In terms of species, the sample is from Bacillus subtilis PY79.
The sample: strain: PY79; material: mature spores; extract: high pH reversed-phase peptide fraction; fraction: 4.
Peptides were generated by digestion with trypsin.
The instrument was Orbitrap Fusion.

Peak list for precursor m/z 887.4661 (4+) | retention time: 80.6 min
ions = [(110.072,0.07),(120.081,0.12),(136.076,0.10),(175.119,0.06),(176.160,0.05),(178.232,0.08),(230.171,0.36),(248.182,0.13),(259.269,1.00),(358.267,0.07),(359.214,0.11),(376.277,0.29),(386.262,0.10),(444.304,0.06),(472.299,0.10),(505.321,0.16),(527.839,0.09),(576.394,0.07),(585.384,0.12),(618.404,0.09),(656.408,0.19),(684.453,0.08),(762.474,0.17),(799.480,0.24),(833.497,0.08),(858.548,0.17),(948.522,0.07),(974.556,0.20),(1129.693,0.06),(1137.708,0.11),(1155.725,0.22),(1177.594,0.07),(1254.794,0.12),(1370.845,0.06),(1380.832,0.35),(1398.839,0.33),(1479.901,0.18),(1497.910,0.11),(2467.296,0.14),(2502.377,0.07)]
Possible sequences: {"[TMT6plex]-DK[TMT6plex]GVPVTVGSVFTADQFYNDDSQIEK[TMT6plex]": "firm"}
PTMs: a TMT 6/10/11-plex tag on the N-terminus, a TMT 6/10/11-plex tag on K2 and a TMT 6/10/11-plex tag on K26 | Elemental formula: C150[13C]12H251N34[15N]3O51 | Theoretical neutral mass: 3545.8498 Da | Explained intensity: 57% | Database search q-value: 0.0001 | Protein match: Purine nucleoside phosphorylase DeoD-type (deoD, O34925) | Protein's organism: Bacillus subtilis | Measured neutral mass: 3545.835 Da
Peak assignments: 120.08 immonium F, 136.08 immonium Y, 230.17 intact tag, 358.27 y1-H2O, 376.28 y1, 505.32 y2, 527.84 b6++, 618.40 y3, 656.41 b9++, 684.45 b2-H2O, 833.50 y5, 858.55 b4, 948.52 y6, 1137.71 b7-H2O, 1155.73 b7, 1177.59 y8, 1254.79 b8, 1370.85 a10, 1380.83 b10-H2O, 1398.84 b10, 1479.90 b11-H2O, 1497.91 b11, 2467.30 b19-NH3
Probably co-isolated: [TMT6plex]-EILVDPDWTVK[TMT6plex] (2+), giving 472.30 b2, 576.39 y3, 585.38 b3, 762.47 y4, 799.48 b5, 974.56 y6